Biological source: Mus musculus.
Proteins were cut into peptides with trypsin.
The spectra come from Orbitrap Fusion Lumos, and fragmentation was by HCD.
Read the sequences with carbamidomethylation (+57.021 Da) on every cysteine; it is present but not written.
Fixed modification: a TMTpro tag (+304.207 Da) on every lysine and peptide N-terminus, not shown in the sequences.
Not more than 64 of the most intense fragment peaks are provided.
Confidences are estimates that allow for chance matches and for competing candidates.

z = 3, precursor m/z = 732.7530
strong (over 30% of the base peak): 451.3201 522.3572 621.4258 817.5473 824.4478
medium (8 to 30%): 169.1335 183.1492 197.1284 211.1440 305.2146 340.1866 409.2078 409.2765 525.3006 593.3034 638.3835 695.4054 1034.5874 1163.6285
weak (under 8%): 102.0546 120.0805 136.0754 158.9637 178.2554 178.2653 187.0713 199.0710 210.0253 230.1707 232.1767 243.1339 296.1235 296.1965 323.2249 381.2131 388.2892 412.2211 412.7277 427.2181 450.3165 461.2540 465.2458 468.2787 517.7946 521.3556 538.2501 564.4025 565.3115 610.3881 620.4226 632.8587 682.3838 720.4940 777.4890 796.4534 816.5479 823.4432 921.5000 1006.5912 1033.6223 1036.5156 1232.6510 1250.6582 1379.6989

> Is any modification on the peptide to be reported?
None.

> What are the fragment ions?
immonium E	102.0546
immonium Y	136.0754
internal PV-CO	169.1335
internal PL-CO	183.1492
internal GE	187.0713
internal PV	197.1284
internal PL	211.1440
internal LE	243.1339
internal PVV	296.1965
intact tag	305.2146
internal EPL	340.1866
y5^2+	409.2765
internal PLES	427.2181
y1	451.3201
b1	468.2787
y2	522.3572
b2	525.3006
a3	610.3881
y3	621.4258
b3	638.3835
b4	695.4054
y4	720.4940
a5	796.4534
y5	817.5473
b5	824.4478
b6	921.5000
a7	1006.5912
y7	1033.6223
b7	1034.5874
b8	1163.6285
b9-H2O	1232.6510
b9	1250.6582
b10	1379.6989

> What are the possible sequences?
YGIGEPLESEPVVAK
Estimated confidence: 0.99

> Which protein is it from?
Titin (Ttn, A2ASS6), residues 28835 to 28849.